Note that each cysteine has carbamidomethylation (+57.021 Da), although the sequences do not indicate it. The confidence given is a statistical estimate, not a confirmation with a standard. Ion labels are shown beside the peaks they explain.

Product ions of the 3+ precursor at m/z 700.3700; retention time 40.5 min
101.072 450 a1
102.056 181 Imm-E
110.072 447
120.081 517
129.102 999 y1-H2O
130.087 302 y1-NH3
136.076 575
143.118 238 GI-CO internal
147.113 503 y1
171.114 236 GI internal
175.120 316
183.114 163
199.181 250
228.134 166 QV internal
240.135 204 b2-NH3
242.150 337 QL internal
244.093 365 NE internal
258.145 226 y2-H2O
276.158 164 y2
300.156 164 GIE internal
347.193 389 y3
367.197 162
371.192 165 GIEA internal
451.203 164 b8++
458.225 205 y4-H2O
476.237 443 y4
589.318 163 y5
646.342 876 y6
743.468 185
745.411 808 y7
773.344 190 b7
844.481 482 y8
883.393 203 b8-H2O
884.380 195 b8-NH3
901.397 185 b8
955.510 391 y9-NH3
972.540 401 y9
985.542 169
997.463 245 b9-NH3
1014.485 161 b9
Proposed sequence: QKNESADQLIQVVGIEAEK
How sure: 0.99
Mods: none
Theoretical neutral mass: 2098.0906 Da
Mass error: -1.2 ppm
Protein's organism: Homo sapiens

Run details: The specimen is from Homo sapiens. Experimental condition: material: ejaculated spermatozoa. Digested with trypsin. Fragmentation technique: HCD.